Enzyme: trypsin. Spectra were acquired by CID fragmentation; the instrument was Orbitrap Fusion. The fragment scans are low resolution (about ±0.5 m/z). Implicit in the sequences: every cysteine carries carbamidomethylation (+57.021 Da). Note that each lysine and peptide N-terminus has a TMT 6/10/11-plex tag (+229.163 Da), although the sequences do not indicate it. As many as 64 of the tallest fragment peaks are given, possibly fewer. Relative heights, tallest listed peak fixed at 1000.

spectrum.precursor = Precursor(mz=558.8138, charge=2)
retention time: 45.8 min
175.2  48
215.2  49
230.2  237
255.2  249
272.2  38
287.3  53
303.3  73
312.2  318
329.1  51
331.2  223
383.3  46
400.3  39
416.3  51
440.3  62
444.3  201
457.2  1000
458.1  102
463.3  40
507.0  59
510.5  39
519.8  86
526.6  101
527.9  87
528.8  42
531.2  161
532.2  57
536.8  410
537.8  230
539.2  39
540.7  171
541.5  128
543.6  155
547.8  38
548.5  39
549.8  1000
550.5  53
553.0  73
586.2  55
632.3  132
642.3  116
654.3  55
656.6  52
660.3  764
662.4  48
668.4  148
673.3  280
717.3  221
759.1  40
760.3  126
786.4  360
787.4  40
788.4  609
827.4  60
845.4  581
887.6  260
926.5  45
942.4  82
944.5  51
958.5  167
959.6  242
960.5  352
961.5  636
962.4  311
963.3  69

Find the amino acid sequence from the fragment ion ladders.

The precursor has m/z 558.8138 and charge 2+, which gives a neutral mass of 1115.613 Da.

y series (read from the C-terminus; start 19.018, water plus a proton):
y1 175.2: +156.2 = R
y2 272.2: +97.0 = P
y3 329.1: +56.9 = G
y4 400.3: +71.2 = A
y5 457.2: +56.9 = G
y6 586.2: +129.0 = E
y7 673.3: +87.1 = S
y8 786.4: +113.1 = L/I
What is left from the last y ion to MH+: 330.2 = T with the terminal +229.16

b ladder, starting at 1.007 for a proton, read from the N-terminus:
b1 331.2: +330.2 = T with the terminal +229.16
b2 444.3: +113.1 = L/I
b3 531.2: +86.9 = S
b4 660.3: +129.1 = E
b5 717.3: +57.0 = G
b6 788.4: +71.1 = A
b7 845.4: +57.0 = G
b8 942.4: +97.0 = P
Beyond the last b ion, up to the whole peptide (MH+, less water): 156.2 = R

Answer: the peptide is TLSEGAGPR, with calculated mass 1115.614 Da. The steps do not tell L from I, so the letters chosen there are not shown by the ladders.

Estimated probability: 0.99
Labelled peaks:
175.2  y1
272.2  y2
329.1  y3
400.3  y4
457.2  y5
586.2  y6
673.3  y7
786.4  y8
331.2  b1
444.3  b2
531.2  b3
660.3  b4
717.3  b5
788.4  b6
845.4  b7
942.4  b8
255.2  y2-NH3
642.3  b4-H2O
827.4  b7-H2O
303.3  a1
416.3  a2
549.8  prec-H2O++
458.1  y5 13C
532.2  b3 13C
787.4  y8 13C